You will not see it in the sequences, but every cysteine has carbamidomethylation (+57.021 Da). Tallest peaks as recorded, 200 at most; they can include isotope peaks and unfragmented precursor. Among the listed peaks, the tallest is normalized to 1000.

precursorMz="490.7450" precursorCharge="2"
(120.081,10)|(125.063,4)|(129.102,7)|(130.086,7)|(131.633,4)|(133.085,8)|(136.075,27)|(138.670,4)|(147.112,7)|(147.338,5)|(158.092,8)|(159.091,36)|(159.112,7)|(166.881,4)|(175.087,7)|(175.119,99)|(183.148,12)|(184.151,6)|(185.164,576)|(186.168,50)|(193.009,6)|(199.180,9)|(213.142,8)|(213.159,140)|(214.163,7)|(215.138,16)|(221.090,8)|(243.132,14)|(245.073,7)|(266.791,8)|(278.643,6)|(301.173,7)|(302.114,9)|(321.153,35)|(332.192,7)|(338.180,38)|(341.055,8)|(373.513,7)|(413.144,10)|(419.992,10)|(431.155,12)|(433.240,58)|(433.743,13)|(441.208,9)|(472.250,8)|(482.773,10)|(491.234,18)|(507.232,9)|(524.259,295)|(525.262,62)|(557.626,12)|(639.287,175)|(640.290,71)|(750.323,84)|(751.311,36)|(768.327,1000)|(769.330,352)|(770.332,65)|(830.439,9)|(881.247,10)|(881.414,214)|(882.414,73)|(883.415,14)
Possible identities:
#1 VIEDWYR - 0.99
Formula: C46H65N11O13 | Precursor error: -0.9 ppm | Bonds covered: 6 of 6 | Precursor neutral mass: 979.475 Da
Peak annotations: 175.119 is y1 | 338.180 is y2 | 524.259 is y3 | 639.287 is y4 | 768.327 is y5 | 881.414 is y6 | 441.208 is y6++ | 213.159 is b2 | 158.092 is y1-NH3 | 321.153 is y2-NH3 | 507.232 is y3-NH3 | 750.323 is y5-H2O | 185.164 is a2 | 215.138 is int. IE-CO | 243.132 is int. IE | 302.114 is int. DW | 413.144 is int. EDW-H2O | 431.155 is int. EDW | 136.075 is Imm-Y | 159.091 is Imm-W | 186.168 is a2 isotope | 214.163 is b2 isotope | 525.262 is y3 isotope | 640.290 is y4 isotope | 769.330 is y5 isotope | 770.332 is y5 2nd isotope | 882.414 is y6 isotope | 883.415 is y6 2nd isotope

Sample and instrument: The sample under study is from Homo sapiens. Precursors were fragmented using HCD.